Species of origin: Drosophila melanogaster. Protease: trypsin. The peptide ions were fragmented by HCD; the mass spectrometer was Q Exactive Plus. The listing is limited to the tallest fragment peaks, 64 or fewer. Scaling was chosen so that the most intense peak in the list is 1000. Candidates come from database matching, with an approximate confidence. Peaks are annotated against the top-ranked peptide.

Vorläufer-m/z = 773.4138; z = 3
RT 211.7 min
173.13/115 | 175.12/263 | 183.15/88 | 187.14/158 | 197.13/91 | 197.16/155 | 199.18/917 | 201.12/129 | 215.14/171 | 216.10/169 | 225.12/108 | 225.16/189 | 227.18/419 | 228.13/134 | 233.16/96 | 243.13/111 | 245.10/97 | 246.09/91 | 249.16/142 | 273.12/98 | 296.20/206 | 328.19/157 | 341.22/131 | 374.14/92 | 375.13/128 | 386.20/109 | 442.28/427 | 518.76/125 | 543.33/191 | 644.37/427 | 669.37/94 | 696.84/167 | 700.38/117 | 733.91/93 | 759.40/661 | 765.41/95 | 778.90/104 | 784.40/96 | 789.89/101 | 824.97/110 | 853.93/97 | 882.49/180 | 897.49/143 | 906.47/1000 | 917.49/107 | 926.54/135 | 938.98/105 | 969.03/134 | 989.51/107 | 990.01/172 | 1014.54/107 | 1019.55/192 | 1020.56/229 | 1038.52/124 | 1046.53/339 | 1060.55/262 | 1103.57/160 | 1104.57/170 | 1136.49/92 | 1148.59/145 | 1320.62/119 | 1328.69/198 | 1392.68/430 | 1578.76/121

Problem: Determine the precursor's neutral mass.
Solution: M = (m/z − 1.00728) × 3 = 2317.220 Da.

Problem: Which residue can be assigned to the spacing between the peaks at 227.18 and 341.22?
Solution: The residue matching the gap of 114.04 is asparagine (N), residue mass 114.04.

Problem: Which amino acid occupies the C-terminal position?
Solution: Arginine (R)

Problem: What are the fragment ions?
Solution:
175.12 → y1+
442.28 → y4+
543.33 → y5+
644.37 → y6+
759.40 → y7+
906.47 → y8+
1019.55 → y9+
1148.59 → y10+
1392.68 → y12+
696.84 → y12++
1578.76 → y13+
789.89 → y13++
853.93 → y14++
989.51 → y17++
1046.53 → y18++
227.18 → b2+
341.22 → b3+
926.54 → b8+
938.98 → b16++
1328.69 → y12-CH4SO+
1014.54 → y18-CH4SO++
199.18 → a2+
215.14 → int EL-CO
216.10 → int NT
225.12 → int EL-H2O
228.13 → int LN
243.13 → int EL
245.10 → int PM[+15.9949]
273.12 → int NTG
374.14 → int PM[+15.9949]E
386.20 → int LNTG
990.01 → y17++ iso1
1020.56 → y9+ iso1

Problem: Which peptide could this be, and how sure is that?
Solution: LLNTGLKWPM[+15.9949]ELFDTTPLGR
Assignment confidence: 0.99

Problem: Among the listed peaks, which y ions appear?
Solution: y1, y4, y5, y6, y7, y8, y9, y10, y12, y13, y14, y17 and y18.

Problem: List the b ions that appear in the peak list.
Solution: b2, b3, b8 and b16.

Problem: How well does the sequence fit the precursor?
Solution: Calculated m/z 773.4120 implies an error of +2.4 ppm.